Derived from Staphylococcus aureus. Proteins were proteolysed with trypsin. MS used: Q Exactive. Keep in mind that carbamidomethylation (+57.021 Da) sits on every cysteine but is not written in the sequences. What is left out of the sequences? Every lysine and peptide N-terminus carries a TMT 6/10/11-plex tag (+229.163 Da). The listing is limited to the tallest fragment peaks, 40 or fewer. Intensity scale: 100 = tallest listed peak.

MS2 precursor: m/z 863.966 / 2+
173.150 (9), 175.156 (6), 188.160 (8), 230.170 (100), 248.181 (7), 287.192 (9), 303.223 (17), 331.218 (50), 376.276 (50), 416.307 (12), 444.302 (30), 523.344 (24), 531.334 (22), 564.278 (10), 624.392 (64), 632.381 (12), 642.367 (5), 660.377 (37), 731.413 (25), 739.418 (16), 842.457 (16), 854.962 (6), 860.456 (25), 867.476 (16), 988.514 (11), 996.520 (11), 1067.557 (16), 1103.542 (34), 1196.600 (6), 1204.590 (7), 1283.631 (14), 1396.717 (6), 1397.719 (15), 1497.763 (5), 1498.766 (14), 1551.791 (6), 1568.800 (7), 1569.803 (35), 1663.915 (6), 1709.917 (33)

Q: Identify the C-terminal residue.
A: Lysine, i.e. K.

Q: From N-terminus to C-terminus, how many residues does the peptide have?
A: Residues: 11.

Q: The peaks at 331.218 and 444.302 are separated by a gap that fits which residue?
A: The gap equals 113.084 and corresponds to leucine or isoleucine (L/I), which has a residue mass of 113.084.

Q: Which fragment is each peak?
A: 376.276 (y1 +K), 523.344 (y2 +F), 624.392 (y3 +T), 739.418 (y4 +D), 867.476 (y5 +Q), 996.520 (y6 +E), 1067.557 (y7 +A), 1196.600 (y8 +E), 1283.631 (y9 +S), 1396.717 (y10 +L), 331.218 (b1 +T), 444.302 (b2 +L), 531.334 (b3 +S), 660.377 (b4 +E), 731.413 (b5 +A), 860.456 (b6 +E), 988.514 (b7 +Q), 1103.542 (b8 +D), 1204.590 (b9 +T), 642.367 (b4-H2O), 303.223 (a1), 416.307 (a2), 632.381 (a4), 854.962 (precursor-H2O^2), 230.170 (whole tag)

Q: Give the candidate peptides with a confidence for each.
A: TLSEAEQDTFK
Confidence: almost certain

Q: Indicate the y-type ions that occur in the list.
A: y1, y2, y3, y4, y5, y6, y7, y8, y9 and y10.

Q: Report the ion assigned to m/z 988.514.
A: The ion observed at m/z 988.514 is b7. It represents the first 7 residues (TLSEAEQ), charge 1+.

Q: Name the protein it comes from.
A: ribonucleoside-diphosphate reductase (nrdF, A0A6J9VCD0), residues 41 to 51 (not unique: other genes encoding it, 4).